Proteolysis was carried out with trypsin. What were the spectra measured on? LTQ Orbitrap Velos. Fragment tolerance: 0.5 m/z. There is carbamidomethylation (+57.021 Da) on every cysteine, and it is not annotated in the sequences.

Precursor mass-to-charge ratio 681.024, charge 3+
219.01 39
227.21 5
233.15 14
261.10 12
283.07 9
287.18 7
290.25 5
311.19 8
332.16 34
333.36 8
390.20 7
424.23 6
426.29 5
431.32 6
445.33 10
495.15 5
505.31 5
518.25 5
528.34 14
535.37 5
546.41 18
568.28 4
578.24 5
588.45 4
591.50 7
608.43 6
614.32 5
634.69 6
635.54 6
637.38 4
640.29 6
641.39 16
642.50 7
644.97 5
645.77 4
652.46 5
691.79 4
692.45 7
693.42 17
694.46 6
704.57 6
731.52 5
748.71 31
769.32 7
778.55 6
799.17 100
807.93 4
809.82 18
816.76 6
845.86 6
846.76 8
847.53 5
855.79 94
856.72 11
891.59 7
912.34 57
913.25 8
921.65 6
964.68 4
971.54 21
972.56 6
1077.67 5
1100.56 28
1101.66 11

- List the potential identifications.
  {"AFIITINSFGTELSKEDR": "95%"}

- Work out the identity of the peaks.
  219.01 is b2; 290.25 is y2; 332.16 is b3; 445.33 is b4; 528.34 is b5-H2O; 546.41 is b5; 591.50 is y10++; 641.39 is b6-H2O; 642.50 is b6-H2O 13C; 691.79 is y12++; 704.57 is b13++; 748.71 is y13++; 799.17 is y14++; 846.76 is y15-H2O++ or y15-NH3++; 855.79 is y15++; 912.34 is y16++

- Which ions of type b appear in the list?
  b2, b3, b4, b5 and b13.

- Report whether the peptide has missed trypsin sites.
  After K15; 1 in total.